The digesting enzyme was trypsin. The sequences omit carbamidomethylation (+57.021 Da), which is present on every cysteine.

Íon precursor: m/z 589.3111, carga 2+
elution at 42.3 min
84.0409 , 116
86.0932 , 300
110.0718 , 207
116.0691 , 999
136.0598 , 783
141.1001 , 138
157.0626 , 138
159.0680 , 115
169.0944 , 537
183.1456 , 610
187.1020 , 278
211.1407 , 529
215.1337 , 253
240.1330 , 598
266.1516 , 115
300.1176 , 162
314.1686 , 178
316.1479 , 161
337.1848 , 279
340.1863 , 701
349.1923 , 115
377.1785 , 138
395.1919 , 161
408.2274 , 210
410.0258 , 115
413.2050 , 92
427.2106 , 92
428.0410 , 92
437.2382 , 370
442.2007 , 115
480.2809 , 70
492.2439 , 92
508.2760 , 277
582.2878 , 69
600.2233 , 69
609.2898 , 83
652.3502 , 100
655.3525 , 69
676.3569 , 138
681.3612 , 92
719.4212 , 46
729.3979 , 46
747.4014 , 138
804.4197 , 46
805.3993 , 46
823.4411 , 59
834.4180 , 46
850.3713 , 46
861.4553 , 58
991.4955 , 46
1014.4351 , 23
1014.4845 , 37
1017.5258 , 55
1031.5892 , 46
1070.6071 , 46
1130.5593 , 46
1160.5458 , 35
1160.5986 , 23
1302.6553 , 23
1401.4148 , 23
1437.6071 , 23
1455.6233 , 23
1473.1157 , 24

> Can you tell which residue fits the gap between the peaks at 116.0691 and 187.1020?
Measured gap 71.0329 versus residue mass 71.0371: a match to alanine (A).

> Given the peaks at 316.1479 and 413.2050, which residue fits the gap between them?
Gap 97.0571: proline (P), residue mass 97.0528.

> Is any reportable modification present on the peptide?
Modifications to report: none.

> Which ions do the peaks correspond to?
116.0691 (y1); 169.0944 (y2-H2O); 187.1020 (y2); 240.1330 (y3-H2O); 266.1516 (int. PAP); 316.1479 (b3); 337.1848 (y4-H2O); 340.1863 (int. PIE); 395.1919 (b4-H2O); 408.2274 (int. PAPAA); 413.2050 (b4); 437.2382 (int. PIEP); 508.2760 (b5-H2O); 652.3502 (y7); 655.3525 (b6); 747.4014 (y8-H2O); 805.3993 (b8-H2O); 823.4411 (b8); 991.4955 (b10)

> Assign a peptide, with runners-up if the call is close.
  SDLPIEPAPAAP 0.99

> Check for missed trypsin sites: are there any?
None were missed.